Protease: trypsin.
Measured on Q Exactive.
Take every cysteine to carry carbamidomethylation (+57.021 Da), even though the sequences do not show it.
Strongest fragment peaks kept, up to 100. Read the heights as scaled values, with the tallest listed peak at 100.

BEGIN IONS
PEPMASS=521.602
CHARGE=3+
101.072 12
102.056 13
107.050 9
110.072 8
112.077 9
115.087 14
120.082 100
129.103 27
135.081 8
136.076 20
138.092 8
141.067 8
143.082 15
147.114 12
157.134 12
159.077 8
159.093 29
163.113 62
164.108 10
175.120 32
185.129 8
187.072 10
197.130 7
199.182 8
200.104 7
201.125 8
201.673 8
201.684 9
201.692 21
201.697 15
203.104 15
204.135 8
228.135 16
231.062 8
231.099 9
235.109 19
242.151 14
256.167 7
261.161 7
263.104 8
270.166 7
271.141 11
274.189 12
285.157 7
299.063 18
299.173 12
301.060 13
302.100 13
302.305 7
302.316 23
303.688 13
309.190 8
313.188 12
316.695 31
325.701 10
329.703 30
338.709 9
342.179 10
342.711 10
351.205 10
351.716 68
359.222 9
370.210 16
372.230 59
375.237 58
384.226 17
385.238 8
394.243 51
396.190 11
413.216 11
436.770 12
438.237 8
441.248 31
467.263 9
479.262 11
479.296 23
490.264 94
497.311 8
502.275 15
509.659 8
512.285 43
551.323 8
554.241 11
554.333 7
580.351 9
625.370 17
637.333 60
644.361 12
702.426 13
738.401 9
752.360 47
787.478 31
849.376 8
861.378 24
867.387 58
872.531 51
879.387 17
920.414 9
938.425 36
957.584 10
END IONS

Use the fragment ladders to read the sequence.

Precursor: m/z 521.602; charge: 3+; neutral mass: 1561.784 Da.

y-ion series, C-terminus onward, starting at 19.018 (water plus a proton):
y1 175.120: +156.102 = R
y2 274.189: +99.069 = V
y3 375.237: +101.048 = T
y4 490.264: +115.027 = D
y5 637.333: +147.069 = F
y6 752.360: +115.027 = D
y7 867.387: +115.027 = D
y8 938.425: +71.038 = A
From the last y ion to the intact peptide (MH+): 624.37 = an unassigned stretch

b-ion series, N-terminus onward, starting at 1.007 (a proton):
b2 143.082: +142.075 = maybe A + A
b3 242.151: +99.069 = V
b4 370.210: +128.059 = Q
b5 441.248: +71.038 = A
b6 512.285: +71.037 = A
b7 625.370: +113.085 = L/I

Together the steps give {142.075}VQAALADDFDTVR, with each open stretch written as its mass. L = Leu or Ile.

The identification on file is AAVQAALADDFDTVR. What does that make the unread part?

142.075 Da is AA, whose residues add up to 142.074.
The peptide's calculated mass is 1561.774 Da.

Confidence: 99%
Peak identities: 120.082 = Imm-F | 490.264 = y4 | 637.333 = y5 | 375.237 = y3 | 867.387 = y7 | 752.360 = y6 | 512.285 = b6 | 938.425 = y8 | 175.120 = y1 | 441.248 = b5 | 625.370 = b7 | 384.226 = internal-QAAL | 370.210 = b4 | 143.082 = b2 | 242.151 = b3 | 115.087 = a2 | 302.100 = internal-ADD | 101.072 = Imm-Q | 274.189 = y2 | 299.173 = internal-AVQ | 271.141 = internal-QAA | 920.414 = y8-18 | 849.376 = y7-18 | 256.167 = internal-AAL